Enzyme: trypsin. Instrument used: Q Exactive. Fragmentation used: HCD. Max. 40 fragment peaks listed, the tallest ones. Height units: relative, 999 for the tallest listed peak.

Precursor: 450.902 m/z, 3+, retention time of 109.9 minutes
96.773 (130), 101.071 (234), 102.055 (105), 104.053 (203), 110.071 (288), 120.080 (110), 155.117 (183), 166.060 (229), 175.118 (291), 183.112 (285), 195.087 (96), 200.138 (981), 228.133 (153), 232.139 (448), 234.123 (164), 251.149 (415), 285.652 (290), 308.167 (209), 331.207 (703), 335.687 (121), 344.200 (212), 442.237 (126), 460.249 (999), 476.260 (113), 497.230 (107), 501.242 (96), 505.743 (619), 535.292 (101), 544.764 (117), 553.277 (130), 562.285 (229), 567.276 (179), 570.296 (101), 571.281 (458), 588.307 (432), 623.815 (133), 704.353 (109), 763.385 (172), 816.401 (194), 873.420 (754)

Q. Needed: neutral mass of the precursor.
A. 1349.684 Da. Working: subtract the proton mass 1.00728 from the m/z, then multiply by 3.

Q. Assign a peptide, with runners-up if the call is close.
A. NLIHGPMQDLGR (0.99)

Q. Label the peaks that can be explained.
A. [(175.12, "y1"), (232.14, "y2"), (460.25, "y4"), (588.31, "y5"), (816.40, "y7"), (873.42, "y8"), (505.74, "y9 2+"), (562.29, "y10 2+"), (228.13, "b2"), (535.29, "b5"), (763.39, "b7"), (442.24, "y4-H2O"), (570.30, "y5-H2O"), (571.28, "y5-NH3"), (285.65, "y5-H2O 2+"), (497.23, "y9-NH3 2+"), (553.28, "y10-H2O 2+"), (308.17, "b6-NH3 2+"), (200.14, "a2"), (195.09, "int. HG"), (251.15, "int. IH"), (101.07, "Q immonium"), (104.05, "M immonium"), (110.07, "H immonium")]

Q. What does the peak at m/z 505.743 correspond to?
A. m/z 505.743 = y9 2+; the last 9 residues (HGPMQDLGR), charge 2+.

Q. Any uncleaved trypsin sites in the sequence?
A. No missed cleavages.

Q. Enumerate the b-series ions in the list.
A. b2, b5 and b7.